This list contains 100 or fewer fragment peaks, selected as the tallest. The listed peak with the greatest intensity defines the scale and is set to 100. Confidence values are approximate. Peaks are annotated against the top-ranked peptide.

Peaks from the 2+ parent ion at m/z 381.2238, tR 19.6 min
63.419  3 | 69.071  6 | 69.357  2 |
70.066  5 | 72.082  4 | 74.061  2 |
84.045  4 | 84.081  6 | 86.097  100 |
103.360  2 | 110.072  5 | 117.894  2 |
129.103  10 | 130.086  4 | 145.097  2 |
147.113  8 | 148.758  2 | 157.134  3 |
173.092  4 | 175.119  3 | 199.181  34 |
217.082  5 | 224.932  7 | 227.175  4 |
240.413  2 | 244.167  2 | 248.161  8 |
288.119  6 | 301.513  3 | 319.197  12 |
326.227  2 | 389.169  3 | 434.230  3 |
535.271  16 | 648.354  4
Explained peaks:
y1+ 147.113
y2+ 248.161
y3+ 319.197
y4+ 434.230
y5+ 535.271
y6+ 648.354
b2+ 227.175
y1-H2O+ 129.103
y1-NH3+ 130.086
a2+ 199.181
int AT-CO 145.097
int AT 173.092
int TD 217.082
int TDA 288.119
int TDAT 389.169
imm T 74.061
imm K-NH3 84.081
imm L/I 86.097
Hits:
1. IITDATK	99%
Mods: none | Elemental formula: C33H60N8O12 | Mass error: -0.0 ppm | Share of listed intensity explained: 80% | Backbone bonds with an ion: 6 of 6 | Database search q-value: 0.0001 | Residues whose order the peaks leave open: none

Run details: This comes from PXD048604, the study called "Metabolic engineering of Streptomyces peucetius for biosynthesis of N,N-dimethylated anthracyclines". The biological source of the sample is Streptomyces peucetius subsp. caesius. Proteins were digested with trypsin. These are HCD spectra acquired on Q Exactive HF.